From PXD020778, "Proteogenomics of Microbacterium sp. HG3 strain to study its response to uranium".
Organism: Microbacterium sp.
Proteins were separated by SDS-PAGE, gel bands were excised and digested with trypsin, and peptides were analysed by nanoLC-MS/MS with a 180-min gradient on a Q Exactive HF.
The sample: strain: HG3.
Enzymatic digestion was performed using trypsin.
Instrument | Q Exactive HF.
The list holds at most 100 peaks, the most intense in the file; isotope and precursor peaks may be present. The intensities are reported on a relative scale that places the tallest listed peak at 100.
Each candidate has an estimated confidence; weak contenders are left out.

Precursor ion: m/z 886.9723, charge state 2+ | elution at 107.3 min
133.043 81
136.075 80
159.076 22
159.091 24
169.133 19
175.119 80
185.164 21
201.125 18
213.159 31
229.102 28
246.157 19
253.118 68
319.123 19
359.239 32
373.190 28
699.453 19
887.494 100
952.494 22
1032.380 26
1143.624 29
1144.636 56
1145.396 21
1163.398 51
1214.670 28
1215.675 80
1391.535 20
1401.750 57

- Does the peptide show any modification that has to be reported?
  Yes, the peptide bears carbamidomethylation on C3.

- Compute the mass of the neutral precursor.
  1771.930 Da, found by subtracting 1.00728 from the m/z and multiplying the difference by 2.

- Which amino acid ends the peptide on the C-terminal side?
  The residue is arginine (R).

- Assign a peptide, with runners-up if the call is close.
  VLC[Carbamidomethyl]WADSLEGVAILAR
P(correct): 0.99

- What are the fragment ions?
  133.04 → imm C(cam)
159.09 → imm W
175.12 → y1
185.16 → a2
213.16 → b2
246.16 → y2
359.24 → y3
373.19 → b3
699.45 → y7
1143.62 → y11
1214.67 → y12

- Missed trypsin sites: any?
  Missed cleavages: none.